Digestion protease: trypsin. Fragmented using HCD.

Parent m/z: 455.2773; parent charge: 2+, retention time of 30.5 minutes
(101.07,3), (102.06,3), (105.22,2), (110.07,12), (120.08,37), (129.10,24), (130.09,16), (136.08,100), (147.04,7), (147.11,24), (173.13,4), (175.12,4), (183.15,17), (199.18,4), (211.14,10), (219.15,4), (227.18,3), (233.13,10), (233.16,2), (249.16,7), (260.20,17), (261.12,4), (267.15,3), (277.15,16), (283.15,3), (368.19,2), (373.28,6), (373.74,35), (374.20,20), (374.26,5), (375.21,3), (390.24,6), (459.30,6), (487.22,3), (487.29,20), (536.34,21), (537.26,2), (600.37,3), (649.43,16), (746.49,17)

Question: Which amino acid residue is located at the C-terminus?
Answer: The residue is lysine (K).

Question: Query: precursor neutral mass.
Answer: First m/z − 1.00728, then × 2: 908.540 Da.

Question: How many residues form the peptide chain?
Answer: Number of residues: 7.

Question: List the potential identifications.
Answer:
#1 YPIYIIK: very high, 98%

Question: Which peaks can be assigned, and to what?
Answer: 129.10 (y1-H2O), 130.09 (y1-NH3), 136.08 (Y immonium), 147.11 (y1), 183.15 (int(PI-CO)), 199.18 (int(II-CO)), 211.14 (int(PI)), 227.18 (int(II)), 233.13 (a2), 249.16 (int(IY-CO)), 260.20 (y2), 261.12 (b2), 277.15 (int(IY)), 373.28 (y3), 373.74 (y6++), 390.24 (int(IYI)), 487.29 (int(PIYI)), 536.34 (y4), 537.26 (b4), 649.43 (y5), 746.49 (y6)

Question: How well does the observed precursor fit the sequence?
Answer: The theoretical value, m/z 455.2758, yields a relative error of +3.2 ppm.

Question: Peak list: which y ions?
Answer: y1, y2, y3, y4, y5 and y6.